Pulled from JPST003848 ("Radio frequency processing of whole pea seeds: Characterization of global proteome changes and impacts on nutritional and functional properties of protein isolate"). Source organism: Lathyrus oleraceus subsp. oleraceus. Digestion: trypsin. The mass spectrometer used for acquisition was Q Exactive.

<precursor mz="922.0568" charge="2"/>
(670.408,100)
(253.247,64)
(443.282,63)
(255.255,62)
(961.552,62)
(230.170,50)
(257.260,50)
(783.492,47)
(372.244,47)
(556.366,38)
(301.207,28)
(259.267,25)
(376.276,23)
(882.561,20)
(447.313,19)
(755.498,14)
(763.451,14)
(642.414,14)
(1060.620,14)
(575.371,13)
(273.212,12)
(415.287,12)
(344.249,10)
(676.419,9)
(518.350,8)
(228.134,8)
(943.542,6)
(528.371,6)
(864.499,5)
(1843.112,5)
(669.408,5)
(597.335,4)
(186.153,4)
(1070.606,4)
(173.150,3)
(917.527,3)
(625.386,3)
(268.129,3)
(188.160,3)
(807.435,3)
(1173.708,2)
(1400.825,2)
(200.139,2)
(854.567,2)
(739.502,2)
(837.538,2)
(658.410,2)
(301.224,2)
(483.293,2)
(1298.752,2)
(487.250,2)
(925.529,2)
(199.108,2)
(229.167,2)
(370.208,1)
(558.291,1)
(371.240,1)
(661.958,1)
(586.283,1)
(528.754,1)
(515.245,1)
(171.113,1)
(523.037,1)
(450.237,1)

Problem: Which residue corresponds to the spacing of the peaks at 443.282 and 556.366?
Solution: The gap is 113.084, which matches leucine or isoleucine (L/I), residue mass 113.084.

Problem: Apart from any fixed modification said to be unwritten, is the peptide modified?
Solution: Yes, it has a TMT 6/10/11-plex tag on the N-terminus and a TMT 6/10/11-plex tag on K15.

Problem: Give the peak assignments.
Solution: 376.28 -> y1, 447.31 -> y2, 518.35 -> y3, 575.37 -> y4, 676.42 -> y5, 763.45 -> y6, 864.50 -> y7, 961.55 -> y8, 1060.62 -> y9, 1173.71 -> y10, 1400.83 -> y12, 301.21 -> b1, 372.24 -> b2, 443.28 -> b3, 556.37 -> b4, 670.41 -> b5, 783.49 -> b6, 882.56 -> b7, 658.41 -> y5-H2O, 943.54 -> y8-H2O, 273.21 -> a1, 344.25 -> a2, 415.29 -> a3, 528.37 -> a4, 642.41 -> a5, 755.50 -> a6, 854.57 -> a7, 1843.11 -> p, 171.11 -> int(PT-CO), 199.11 -> int(PT), 200.14 -> int(LN-CO), 228.13 -> int(LN), 370.21 -> int(AALN), 515.25 -> int(PTSTGA), 230.17 -> intact tag

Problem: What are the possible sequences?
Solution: [TMT6plex]-AAALNIVPTSTGAAK[TMT6plex] (prob. 0.99)

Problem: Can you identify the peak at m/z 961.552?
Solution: m/z: 961.552 | Ion: y8 | Description: the last 8 residues (PTSTGAAK), charge 1+